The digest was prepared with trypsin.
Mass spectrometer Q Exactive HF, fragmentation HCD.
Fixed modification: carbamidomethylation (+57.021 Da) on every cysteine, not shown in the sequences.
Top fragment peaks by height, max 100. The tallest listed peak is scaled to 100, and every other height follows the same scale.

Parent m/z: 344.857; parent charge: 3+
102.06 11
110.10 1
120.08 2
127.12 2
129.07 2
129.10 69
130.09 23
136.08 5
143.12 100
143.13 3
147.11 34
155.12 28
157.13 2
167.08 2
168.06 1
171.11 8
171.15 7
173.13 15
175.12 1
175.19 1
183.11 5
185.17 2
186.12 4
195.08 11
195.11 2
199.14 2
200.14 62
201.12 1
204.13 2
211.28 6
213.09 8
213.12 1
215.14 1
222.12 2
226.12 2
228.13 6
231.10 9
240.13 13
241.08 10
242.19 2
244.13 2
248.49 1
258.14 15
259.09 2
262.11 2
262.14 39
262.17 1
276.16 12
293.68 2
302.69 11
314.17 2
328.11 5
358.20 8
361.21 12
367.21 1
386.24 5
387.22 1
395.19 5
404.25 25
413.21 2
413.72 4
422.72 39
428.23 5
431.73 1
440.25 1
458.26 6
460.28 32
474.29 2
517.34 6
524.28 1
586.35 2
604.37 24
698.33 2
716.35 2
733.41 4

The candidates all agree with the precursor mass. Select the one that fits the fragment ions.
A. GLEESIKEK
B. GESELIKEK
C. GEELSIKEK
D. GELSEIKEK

Option: A; peptide: GLEESIKEK. Ion matches (b and y): 10 for A, 4 for B, 6 for C and 6 for D.

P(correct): 0.99
What each peak is:
* 147.11 = y1
* 276.16 = y2
* 404.25 = y3
* 517.34 = y4
* 604.37 = y5
* 302.69 = y5++
* 733.41 = y6
* 367.21 = y6++
* 431.73 = y7++
* 171.11 = b2
* 129.10 = y1-H2O
* 130.09 = y1-NH3
* 258.14 = y2-H2O
* 386.24 = y3-H2O
* 387.22 = y3-NH3
* 586.35 = y5-H2O
* 293.68 = y5-H2O++
* 358.20 = y6-H2O++
* 422.72 = y7-H2O++
* 143.12 = a2
* 173.13 = int(SI-CO)
* 183.11 = int(SI-H2O)
* 201.12 = int(SI)
* 231.10 = int(EE-CO)
* 241.08 = int(EE-H2O)
* 242.19 = int(IK)
* 259.09 = int(EE)
* 458.26 = int(ESIK)
* 102.06 = E immonium